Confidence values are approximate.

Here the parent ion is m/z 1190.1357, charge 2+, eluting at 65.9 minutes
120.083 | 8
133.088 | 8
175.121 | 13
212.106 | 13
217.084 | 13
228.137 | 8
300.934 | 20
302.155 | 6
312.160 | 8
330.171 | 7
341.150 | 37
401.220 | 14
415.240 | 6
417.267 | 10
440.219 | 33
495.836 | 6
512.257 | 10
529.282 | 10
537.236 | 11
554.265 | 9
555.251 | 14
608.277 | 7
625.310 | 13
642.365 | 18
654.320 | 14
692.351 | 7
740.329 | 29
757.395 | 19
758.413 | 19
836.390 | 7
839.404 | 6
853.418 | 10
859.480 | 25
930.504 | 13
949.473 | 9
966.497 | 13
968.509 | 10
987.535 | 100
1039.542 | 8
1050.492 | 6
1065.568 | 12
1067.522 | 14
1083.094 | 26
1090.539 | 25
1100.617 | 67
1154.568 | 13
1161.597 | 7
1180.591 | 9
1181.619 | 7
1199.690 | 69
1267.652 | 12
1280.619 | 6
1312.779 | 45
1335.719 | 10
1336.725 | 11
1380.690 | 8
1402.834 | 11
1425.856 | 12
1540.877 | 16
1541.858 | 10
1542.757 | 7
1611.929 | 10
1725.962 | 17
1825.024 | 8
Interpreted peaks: 175.12 = y1 +R | 758.41 = y7 | 859.48 = y8 +T | 930.50 = y9 +A | 987.54 = y10 +G | 1100.62 = y11 +I | 1199.69 = y12 +V | 1312.78 = y13 +I | 1425.86 = y14 +I | 1540.88 = y15 +D | 1611.93 = y16 +A | 1725.96 = y17 +N | 1825.02 = y18 +V | 1083.09 = y21^2+ +PNE | 312.16 = b3 +DVP | 555.25 = b5 +NE | 654.32 = b6 +V | 839.40 = b8 +NA | 1067.52 = b10 +DI | 1180.59 = b11 +I | 537.24 = b5-H2O | 1050.49 = b10-NH3 | 1181.62 = parent-NH3^2+ | 212.11 = internal PN | 228.14 = internal LN | 341.15 = internal PNE | 440.22 = internal VPNE | 554.27 = internal PNEVN
Plausible peptides:
  DVPNEVNADIIVIGATGLNAVER [90%]
Modifications: none | Matched intensity: 61% | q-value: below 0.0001 | Neutral mass: 2378.257 Da

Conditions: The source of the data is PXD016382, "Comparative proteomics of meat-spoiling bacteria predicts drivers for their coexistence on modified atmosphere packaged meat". Sample details: material: bacterial cells; medium: meat simulation medium; time: exponential growth phase. Proteolysis: trypsin. Note that the data were acquired on Q Exactive HF-X with HCD fragmentation.